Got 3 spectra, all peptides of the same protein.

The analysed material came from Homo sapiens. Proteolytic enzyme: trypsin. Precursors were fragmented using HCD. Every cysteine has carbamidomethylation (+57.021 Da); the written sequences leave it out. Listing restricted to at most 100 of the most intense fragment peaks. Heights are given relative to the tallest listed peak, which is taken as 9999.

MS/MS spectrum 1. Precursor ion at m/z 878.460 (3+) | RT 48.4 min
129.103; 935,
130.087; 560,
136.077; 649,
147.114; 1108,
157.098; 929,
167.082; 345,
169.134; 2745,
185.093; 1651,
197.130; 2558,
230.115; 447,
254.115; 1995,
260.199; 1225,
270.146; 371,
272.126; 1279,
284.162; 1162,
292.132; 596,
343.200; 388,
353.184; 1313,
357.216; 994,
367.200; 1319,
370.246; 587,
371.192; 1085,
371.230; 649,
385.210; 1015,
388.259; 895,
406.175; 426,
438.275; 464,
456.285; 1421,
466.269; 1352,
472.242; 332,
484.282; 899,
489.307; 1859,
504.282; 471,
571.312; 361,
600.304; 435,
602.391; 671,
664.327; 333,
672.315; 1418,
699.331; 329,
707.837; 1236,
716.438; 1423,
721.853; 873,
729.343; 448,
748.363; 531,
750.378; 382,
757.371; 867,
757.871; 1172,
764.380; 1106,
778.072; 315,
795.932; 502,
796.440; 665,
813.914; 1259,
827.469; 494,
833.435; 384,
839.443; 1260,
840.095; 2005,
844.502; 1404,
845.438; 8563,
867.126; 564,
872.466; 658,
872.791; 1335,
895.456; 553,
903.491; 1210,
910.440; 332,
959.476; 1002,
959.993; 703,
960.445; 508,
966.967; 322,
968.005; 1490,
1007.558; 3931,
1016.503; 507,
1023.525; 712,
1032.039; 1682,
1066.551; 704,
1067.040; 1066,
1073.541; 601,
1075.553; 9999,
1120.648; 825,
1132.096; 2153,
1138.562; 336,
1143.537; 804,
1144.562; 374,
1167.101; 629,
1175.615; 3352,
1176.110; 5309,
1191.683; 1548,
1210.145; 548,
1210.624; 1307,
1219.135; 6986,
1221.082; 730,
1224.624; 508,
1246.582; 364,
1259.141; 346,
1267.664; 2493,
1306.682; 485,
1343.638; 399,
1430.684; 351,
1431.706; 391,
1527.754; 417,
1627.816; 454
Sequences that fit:
- VPSSISQEQSRQDAIYQNLTQLK (99%)
Annotated peaks:
y1 147.114
y2 260.199
y3 388.259
y4 489.307
y5 602.391
y6 716.438
y7 844.502
y8 1007.558
y8²⁺ 504.282
y9 1120.648
y10 1191.683
y13²⁺ 795.932
y14²⁺ 839.443
y15²⁺ 903.491
y16²⁺ 968.005
y17²⁺ 1032.039
y18²⁺ 1075.553
y19²⁺ 1132.096
y20²⁺ 1175.615
y21²⁺ 1219.135
y22²⁺ 1267.664
y22³⁺ 845.438
b2 197.130
b3 284.162
b4 371.192
b5 484.282
b6 571.312
b11²⁺ 600.304
b13²⁺ 721.853
b14²⁺ 757.371
b15²⁺ 813.914
b16²⁺ 895.456
b17²⁺ 959.476
b18²⁺ 1016.503
y1-H2O 129.103
y1-NH3 130.087
y3-H2O 370.246
y3-NH3 371.230
y7-NH3 827.469
y17-NH3²⁺ 1023.525
y18-H2O²⁺ 1066.551
y18-NH3²⁺ 1067.040
y20-NH3²⁺ 1167.101
y21-NH3²⁺ 1210.624
y22-NH3²⁺ 1259.141
b4-H2O 353.184
b5-H2O 466.269
b14-H2O²⁺ 748.363
a2 169.134
a4 343.200
a5 456.285
prec-H2O³⁺ 872.466
prec-NH3³⁺ 872.791
int. PS-CO 157.098
int. PS-H2O 167.082
int. PS 185.093
int. TQ 230.115
int. PSS-H2O 254.115
int. PSS 272.126
int. YQ 292.132
int. PSSI 385.210
int. YQN 406.175
int. PSSIS 472.242
immonium Y 136.077
b14²⁺ 13C 757.871
y13²⁺ 13C 796.440
y20²⁺ 13C 1176.110

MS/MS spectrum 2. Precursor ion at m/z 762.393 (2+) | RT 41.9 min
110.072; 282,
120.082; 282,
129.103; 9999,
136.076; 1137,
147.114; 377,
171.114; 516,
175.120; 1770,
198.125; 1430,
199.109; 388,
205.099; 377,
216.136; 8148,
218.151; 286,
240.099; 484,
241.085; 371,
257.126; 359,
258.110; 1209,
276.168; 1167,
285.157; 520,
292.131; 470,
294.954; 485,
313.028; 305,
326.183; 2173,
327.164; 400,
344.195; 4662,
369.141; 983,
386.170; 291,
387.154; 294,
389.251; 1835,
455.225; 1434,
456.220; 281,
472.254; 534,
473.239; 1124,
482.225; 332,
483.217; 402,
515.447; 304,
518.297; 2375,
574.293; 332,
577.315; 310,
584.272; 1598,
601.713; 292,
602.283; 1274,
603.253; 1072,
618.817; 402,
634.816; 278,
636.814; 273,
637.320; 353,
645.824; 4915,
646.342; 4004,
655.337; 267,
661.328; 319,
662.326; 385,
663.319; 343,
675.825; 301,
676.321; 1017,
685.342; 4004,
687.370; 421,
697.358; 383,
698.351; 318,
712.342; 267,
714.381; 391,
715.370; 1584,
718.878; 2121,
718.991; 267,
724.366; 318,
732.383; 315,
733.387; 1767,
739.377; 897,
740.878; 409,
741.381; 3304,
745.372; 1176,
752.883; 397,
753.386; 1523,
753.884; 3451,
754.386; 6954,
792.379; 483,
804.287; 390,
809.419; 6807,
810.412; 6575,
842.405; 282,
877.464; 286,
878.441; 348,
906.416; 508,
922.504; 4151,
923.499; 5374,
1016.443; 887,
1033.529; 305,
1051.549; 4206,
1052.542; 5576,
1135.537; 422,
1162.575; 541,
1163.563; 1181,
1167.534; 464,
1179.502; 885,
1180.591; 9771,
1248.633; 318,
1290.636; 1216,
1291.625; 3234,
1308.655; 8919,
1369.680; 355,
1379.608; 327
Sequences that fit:
- SKQQ(deam)EIYQELTR (99%)
Annotated peaks:
y1 175.120
y2 276.168
y3 389.251
y4 518.297
y6 809.419
y7 922.504
y8 1051.549
y9 1180.591
y10 1308.655
y11²⁺ 718.878
b2 216.136
b3 344.195
b4 473.239
b5 602.283
b6 715.370
b7 878.441
b9 1135.537
b10 1248.633
y8-H2O 1033.529
y9-H2O 1162.575
y9-NH3 1163.563
y10-H2O 1290.636
y10-NH3 1291.625
y10-H2O²⁺ 645.824
b2-H2O 198.125
b2-NH3 199.109
b3-H2O 326.183
b3-NH3 327.164
b4-H2O 455.225
b5-H2O 584.272
b6-H2O 697.358
a6 687.370
prec-H2O²⁺ 753.386
prec-NH3²⁺ 753.884
int. QQ(deam) 258.110
int. YQ 292.131
int. QQ(deam)E-H2O 369.141
int. QQ(deam)E 387.154
immonium Y 136.076

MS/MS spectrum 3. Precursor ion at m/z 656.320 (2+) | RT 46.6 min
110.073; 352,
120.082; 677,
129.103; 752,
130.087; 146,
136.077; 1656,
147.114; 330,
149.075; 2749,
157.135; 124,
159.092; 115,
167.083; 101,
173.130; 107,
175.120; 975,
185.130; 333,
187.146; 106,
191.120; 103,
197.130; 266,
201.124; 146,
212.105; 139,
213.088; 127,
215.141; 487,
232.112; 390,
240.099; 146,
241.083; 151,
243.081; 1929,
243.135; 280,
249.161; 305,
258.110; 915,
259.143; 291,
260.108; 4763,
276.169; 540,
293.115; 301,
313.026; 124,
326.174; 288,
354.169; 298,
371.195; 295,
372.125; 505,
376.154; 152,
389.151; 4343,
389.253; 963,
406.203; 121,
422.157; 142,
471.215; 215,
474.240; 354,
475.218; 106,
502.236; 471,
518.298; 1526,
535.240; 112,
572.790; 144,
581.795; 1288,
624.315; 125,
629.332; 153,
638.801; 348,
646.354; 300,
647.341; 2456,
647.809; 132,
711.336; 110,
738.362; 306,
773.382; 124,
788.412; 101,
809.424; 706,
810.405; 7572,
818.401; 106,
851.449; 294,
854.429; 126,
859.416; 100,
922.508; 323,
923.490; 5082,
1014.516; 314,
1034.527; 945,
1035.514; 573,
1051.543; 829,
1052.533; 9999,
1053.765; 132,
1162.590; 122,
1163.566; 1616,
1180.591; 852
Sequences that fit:
- MQEIYQ(deam)ELTR (99%)
Annotated peaks:
y1 175.120
y2 276.169
y3 389.253
y4 518.298
y5 647.341
y6 810.405
y7 923.490
y8 1052.533
y9 1180.591
b2 260.108
b3 389.151
b4 502.236
y2-NH3 259.143
y5-H2O 629.332
y8-H2O 1034.527
y8-NH3 1035.514
y9-H2O 1162.590
y9-NH3 1163.566
y9-H2O²⁺ 581.795
b2-NH3 243.081
b3-NH3 372.125
a2 232.112
a4 474.240
prec-NH3²⁺ 647.809
int. LT-CO 187.146
int. LT-H2O 197.130
int. LT 215.141
int. QE-H2O 240.099
int. EI 243.135
int. QE 258.110
int. YQ(deam) 293.115
int. QEI 371.195
int. EIY 406.203
int. YQ(deam)E 422.157
int. EIYQ(deam) 535.240
immonium Y 136.077

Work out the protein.
CD209 antigen (CD209, Q9NNX6).

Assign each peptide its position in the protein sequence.
VPSSISQEQSRQDAIYQNLTQLK (63-85), MQEIYQELTR (166-175), SKQQEIYQELTR (187-198).

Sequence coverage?
Residue count: 45 covered of 404 total (11%).